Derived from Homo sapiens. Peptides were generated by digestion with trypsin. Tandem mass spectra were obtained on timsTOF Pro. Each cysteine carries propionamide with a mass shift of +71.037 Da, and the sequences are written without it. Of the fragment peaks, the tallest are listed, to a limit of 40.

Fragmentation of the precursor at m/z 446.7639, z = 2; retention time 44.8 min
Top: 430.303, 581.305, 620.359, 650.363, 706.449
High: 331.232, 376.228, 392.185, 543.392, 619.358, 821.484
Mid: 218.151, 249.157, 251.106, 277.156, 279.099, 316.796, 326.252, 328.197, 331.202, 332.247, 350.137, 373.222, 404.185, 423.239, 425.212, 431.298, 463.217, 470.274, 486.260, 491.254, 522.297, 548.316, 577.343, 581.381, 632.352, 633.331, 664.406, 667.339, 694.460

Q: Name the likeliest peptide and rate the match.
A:
* ADYLVLAK (confident, 99%)

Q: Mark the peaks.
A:
218.151,y2
331.232,y3
350.137,b3
392.185,internal DYL
430.303,y4
463.217,b4
491.254,internal DYLV
543.392,y5
706.449,y6
821.484,y7